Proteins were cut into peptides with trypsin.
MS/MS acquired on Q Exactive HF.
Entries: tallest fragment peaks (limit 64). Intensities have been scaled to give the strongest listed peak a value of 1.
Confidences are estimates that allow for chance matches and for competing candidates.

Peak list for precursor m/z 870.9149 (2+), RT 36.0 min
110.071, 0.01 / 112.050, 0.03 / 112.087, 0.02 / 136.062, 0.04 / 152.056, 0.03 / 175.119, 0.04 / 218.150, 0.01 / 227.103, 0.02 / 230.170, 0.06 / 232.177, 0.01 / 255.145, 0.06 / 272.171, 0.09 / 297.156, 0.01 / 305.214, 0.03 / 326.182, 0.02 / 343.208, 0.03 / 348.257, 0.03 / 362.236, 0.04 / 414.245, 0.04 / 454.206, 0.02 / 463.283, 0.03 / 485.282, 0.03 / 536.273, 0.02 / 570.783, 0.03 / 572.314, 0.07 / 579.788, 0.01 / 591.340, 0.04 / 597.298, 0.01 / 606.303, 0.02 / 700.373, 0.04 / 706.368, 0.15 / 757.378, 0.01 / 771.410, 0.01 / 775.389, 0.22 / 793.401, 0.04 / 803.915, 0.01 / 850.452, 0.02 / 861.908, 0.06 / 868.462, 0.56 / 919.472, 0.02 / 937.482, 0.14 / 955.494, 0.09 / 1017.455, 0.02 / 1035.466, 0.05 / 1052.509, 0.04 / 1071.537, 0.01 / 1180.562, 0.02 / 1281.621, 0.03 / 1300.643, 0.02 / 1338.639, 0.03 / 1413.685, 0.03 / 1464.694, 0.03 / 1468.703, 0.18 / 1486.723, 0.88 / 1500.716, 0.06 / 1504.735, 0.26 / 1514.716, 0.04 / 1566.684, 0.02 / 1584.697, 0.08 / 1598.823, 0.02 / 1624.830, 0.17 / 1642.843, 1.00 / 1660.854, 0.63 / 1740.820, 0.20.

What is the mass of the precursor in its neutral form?
M = (m/z − 1.00728) × 2 = 1739.815 Da.

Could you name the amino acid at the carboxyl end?
The residue is arginine (R).

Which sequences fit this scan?
(tmtpro)-GTQDS(ph)PAQSAAAPR
Confidence in the match: 0.99
Also possible: none in contention

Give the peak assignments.
868.462 (y9) | 775.389 (b5-H3PO4) | 1740.820 (p) | 706.368 (b4) | 937.482 (y10-H3PO4) | 272.171 (y2) | 572.314 (y6) | 255.145 (y2-NH3) | 861.908 (p-H2O++) | 1035.466 (y10) | 362.236 (b1) | 700.373 (y7) | 414.245 (y4) | 591.340 (b3) | 1052.509 (y11-H3PO4) | 175.119 (y1) | 343.208 (y3) | 1281.621 (y13-H3PO4) | 485.282 (y5) | 305.214 (cleaved tag) | 463.283 (b2) | 850.452 (y9-H2O) | 1180.562 (y12-H3PO4) | 1300.643 (b11-H3PO4) | 1017.455 (y10-H2O) | 112.087 (Imm-R-NH3) | 326.182 (y3-NH3) | 771.410 (y8) | 297.156 (PAQ internal) | 1071.537 (b8-H3PO4)

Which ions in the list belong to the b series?
b1, b2, b3 and b4.

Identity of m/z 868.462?
Peak m/z 868.462 -> y9: the last 9 residues (PAQSAAAPR), charge 1+.